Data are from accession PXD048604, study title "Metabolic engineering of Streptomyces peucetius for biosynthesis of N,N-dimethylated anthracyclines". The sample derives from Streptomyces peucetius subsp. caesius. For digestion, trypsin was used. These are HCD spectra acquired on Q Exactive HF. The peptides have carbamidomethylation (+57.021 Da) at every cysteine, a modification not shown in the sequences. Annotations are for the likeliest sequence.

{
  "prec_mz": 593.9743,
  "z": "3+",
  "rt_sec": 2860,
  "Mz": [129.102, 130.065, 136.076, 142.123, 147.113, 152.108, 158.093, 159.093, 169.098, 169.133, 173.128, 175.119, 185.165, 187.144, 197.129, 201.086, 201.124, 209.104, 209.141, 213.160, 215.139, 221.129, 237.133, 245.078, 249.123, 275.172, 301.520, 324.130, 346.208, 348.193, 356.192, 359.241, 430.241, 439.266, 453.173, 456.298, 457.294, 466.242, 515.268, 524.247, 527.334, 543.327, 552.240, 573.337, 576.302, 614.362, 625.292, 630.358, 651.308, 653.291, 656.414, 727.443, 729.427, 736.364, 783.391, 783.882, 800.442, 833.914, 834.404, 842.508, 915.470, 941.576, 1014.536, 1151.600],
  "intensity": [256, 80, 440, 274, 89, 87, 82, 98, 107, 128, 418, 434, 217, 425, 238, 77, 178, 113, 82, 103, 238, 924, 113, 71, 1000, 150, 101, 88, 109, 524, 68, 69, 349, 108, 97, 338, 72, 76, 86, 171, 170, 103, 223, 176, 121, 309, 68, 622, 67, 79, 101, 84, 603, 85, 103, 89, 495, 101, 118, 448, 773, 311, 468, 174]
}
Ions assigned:
  915.470 y8
  800.442 y7
  1014.536 y9
  175.119 y1
  187.144 a2
  456.298 y4
  614.362 y6
  197.129 b2-18
  215.139 b2
  1151.600 y10
  527.334 y5
  576.302 y10^2
  439.266 y4-17
  783.391 y14^2
  833.914 y15^2
  159.093 imm. W
  453.173 int. EDAH
  324.130 int. DAH
  158.093 y1-17
  359.241 y3
Call: ITVEDAHVDWSAPALR
Confidence: 0.99
Next best: none close
Mods: none | Calculated mass: 1778.8951 Da | Bonds covered: 11 of 15 | Precursor neutral mass: 1778.901 Da | Stretches of unproven order: V3-A6, A14-L15